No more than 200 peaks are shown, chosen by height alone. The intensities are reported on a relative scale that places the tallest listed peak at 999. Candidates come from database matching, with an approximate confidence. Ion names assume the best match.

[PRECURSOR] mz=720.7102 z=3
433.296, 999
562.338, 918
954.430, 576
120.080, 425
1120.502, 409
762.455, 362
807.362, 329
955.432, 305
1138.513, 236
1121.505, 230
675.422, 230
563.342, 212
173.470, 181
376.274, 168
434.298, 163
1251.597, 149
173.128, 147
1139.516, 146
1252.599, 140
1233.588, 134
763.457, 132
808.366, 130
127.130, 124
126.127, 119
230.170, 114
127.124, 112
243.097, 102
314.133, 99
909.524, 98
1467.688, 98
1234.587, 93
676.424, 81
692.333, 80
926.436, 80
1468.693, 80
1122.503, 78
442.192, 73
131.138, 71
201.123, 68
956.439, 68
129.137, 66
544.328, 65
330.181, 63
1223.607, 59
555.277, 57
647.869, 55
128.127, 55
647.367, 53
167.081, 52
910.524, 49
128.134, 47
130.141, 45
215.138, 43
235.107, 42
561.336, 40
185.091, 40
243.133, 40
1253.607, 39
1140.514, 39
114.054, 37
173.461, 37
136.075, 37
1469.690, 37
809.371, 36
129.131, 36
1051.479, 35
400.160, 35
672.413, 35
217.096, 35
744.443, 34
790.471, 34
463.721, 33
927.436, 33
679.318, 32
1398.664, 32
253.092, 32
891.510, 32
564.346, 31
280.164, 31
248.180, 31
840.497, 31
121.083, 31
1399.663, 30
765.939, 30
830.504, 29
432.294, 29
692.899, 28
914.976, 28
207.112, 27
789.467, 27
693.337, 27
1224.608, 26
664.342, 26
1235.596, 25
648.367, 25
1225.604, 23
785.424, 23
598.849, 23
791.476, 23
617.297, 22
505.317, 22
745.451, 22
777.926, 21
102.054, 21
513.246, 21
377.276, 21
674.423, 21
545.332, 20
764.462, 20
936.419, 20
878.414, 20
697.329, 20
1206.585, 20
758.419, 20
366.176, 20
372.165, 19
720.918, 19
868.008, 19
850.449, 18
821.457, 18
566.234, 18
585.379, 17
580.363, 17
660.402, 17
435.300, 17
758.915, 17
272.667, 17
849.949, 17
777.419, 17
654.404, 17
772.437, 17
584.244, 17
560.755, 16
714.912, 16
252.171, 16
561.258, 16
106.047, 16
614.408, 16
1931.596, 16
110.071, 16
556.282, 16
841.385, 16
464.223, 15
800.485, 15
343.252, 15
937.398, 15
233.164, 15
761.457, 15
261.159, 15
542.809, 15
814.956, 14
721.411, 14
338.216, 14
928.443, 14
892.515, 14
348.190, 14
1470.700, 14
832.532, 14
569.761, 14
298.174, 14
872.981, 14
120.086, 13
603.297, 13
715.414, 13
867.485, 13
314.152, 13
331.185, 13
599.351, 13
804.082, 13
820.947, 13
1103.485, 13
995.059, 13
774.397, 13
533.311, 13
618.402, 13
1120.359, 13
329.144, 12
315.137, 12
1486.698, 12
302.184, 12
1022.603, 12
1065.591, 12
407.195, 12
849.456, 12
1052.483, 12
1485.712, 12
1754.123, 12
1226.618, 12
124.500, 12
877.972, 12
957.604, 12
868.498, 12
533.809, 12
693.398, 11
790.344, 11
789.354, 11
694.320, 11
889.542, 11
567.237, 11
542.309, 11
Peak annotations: [(376.27, "y1"), (433.30, "y2"), (562.34, "y3"), (675.42, "y4"), (338.22, "y4^2+"), (762.46, "y5"), (909.52, "y6"), (1022.60, "y7"), (114.05, "b1"), (243.10, "b2"), (314.13, "b3"), (442.19, "b4"), (555.28, "b5"), (692.33, "b6"), (807.36, "b7"), (954.43, "b8"), (1051.48, "b9"), (1138.51, "b10"), (569.76, "b10^2+"), (1251.60, "b11"), (1398.66, "b12"), (544.33, "y3-18"), (272.67, "y3-18^2+"), (744.44, "y5-18"), (891.51, "y6-18"), (789.35, "b7-18"), (936.42, "b8-18"), (937.40, "b8-17"), (1120.50, "b10-18"), (560.76, "b10-18^2+"), (1233.59, "b11-18"), (617.30, "b11-18^2+"), (1467.69, "b13-18"), (664.34, "a6"), (926.44, "a8"), (1223.61, "a11"), (167.08, "int PS-18"), (173.13, "int SL-28"), (185.09, "int PS"), (201.12, "int SL"), (207.11, "int FS-28"), (215.14, "int LE-28"), (217.10, "int FS-18"), (233.16, "int LF-28"), (235.11, "int FS"), (243.13, "int LE"), (253.09, "int HD"), (261.16, "int LF"), (280.16, "int PSL-18"), (298.17, "int PSL"), (329.14, "int EAQ"), (330.18, "int SLF-18"), (348.19, "int SLF"), (366.18, "int LHD"), (400.16, "int HDF"), (513.25, "int LHDF"), (102.05, "immonium E"), (110.07, "immonium H"), (120.08, "immonium F"), (230.17, "intact tag"), (126.13, "reporter"), (127.12, "reporter"), (127.13, "reporter"), (128.13, "reporter"), (128.13, "reporter"), (129.13, "reporter"), (129.14, "reporter"), (130.14, "reporter"), (131.14, "reporter"), (121.08, "immonium F iso1"), (315.14, "b3 iso1"), (331.19, "int SLF-18 iso1"), (377.28, "y1 iso1"), (434.30, "y2 iso1"), (435.30, "y2 iso2"), (545.33, "y3-18 iso1"), (556.28, "b5 iso1"), (561.26, "b10-18^2+ iso1"), (563.34, "y3 iso1"), (564.35, "y3 iso2"), (676.42, "y4 iso1"), (693.34, "b6 iso1"), (745.45, "y5-18 iso1"), (763.46, "y5 iso1"), (764.46, "y5 iso2"), (808.37, "b7 iso1"), (809.37, "b7 iso2"), (892.52, "y6-18 iso1"), (910.52, "y6 iso1"), (927.44, "a8 iso1"), (928.44, "a8 iso2"), (955.43, "b8 iso1"), (956.44, "b8 iso2"), (1052.48, "b9 iso1"), (1121.51, "b10-18 iso1"), (1122.50, "b10-18 iso2"), (1139.52, "b10 iso1"), (1140.51, "b10 iso2"), (1224.61, "a11 iso1"), (1225.60, "a11 iso2"), (1226.62, "a11 iso3"), (1234.59, "b11-18 iso1"), (1235.60, "b11-18 iso2"), (1252.60, "b11 iso1"), (1253.61, "b11 iso2"), (1399.66, "b12 iso1"), (1468.69, "b13-18 iso1"), (1469.69, "b13-18 iso2"), (1470.70, "b13-18 iso3")]
Match: (ac)-AEAQLHDFPSLFSLEGK(tmt)
Est. probability: 99%
Chemical formula: C96[13C]4H151N22[15N]O30; Theoretical neutral mass: 2159.1102 Da; Precursor neutral mass: 2159.109 Da; Residues the ladder does not order: none

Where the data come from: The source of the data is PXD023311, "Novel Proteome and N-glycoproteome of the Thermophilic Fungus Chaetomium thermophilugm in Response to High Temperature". The material is from Thermochaetoides thermophila. Sample details: strain: CGMCC 3.17990; material: mycelium; medium: CCM medium; time: 3 days growth; temperature: 30, 50 and 55 °C mixed in one TMT set; fraction: 16. Cleaved with trypsin. Setup: Q Exactive Plus, HCD.